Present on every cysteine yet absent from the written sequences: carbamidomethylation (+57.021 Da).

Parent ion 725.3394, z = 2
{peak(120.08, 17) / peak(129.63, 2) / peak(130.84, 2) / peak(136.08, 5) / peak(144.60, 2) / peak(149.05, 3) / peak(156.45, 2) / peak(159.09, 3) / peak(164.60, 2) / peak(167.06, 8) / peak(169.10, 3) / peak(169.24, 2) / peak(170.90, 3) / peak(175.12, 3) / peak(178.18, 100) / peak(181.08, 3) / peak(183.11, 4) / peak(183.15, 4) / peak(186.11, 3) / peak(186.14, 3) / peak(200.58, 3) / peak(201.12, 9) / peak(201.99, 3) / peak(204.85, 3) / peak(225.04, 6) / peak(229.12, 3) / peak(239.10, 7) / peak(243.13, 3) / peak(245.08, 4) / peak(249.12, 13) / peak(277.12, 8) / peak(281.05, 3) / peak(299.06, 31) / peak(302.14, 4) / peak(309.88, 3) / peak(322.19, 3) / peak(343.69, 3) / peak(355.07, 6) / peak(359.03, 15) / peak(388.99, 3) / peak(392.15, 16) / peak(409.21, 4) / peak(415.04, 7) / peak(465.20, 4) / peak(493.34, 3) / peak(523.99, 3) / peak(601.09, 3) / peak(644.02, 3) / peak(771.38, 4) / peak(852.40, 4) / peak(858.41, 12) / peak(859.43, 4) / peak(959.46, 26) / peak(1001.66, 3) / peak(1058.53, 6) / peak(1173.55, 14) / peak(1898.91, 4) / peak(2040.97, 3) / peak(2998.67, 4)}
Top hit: FEDVTSSNTFFR
Match confidence: 99%
Mods: none; Monoisotopic mass: 1448.6572 Da; Precursor mass error: +4.9 ppm; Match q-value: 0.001; Order not fixed by the main ion series: F1-E2, S7-F10
Matched peaks: 175.12 y(1); 322.19 y(2); 771.38 y(6); 858.41 y(7); 959.46 y(8); 1058.53 y(9); 1173.55 y(10); 277.12 b(2); 392.15 b(3); 249.12 a(2); 120.08 F immonium

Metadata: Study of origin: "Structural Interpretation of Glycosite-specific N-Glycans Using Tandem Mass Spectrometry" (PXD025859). Conditions of this sample: organism: Mus musculus; material: brain; treatment: fucosidase. Digestion was done with trypsin. Instrument: Orbitrap Fusion Lumos (fragmentation by HCD).